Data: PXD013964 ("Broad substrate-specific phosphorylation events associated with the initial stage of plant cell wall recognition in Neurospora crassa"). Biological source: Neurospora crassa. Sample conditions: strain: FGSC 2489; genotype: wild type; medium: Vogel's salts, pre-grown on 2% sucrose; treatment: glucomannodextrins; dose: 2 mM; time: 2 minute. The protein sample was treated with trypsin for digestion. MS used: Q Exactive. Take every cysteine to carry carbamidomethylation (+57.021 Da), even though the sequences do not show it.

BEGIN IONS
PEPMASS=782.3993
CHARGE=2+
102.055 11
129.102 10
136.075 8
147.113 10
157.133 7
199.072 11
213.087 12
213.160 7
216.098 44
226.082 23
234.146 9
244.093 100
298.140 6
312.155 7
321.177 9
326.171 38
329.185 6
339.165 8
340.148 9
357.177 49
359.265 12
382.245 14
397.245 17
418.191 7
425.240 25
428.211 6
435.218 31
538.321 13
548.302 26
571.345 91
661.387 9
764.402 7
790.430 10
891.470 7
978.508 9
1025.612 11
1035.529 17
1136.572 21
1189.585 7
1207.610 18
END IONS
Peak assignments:
147.113: y1
234.146: y2
321.177: y3
435.218: y4
548.302: y5
661.387: y6
790.430: y7
891.470: y8
978.508: y9
1035.529: y10
1136.572: y11
1207.610: y12
244.093: b2
357.177: b3
428.211: b4
129.102: y1-H2O
418.191: y4-NH3
1189.585: y12-H2O
226.082: b2-H2O
339.165: b3-H2O
340.148: b3-NH3
216.098: a2
329.185: a3
102.055: imm(E)
Top hit: NELATGSTEIINSSK [near certain]
Modifications: none
Molecular formula: C64H110N18O27
Calculated mass: 1562.7788 Da
Error: +3.4 ppm
Matched intensity: 61%
Cleavages seen: 13 of 14
Precursor neutral mass: 1562.784 Da
Residues whose order the peaks leave open: N1-E2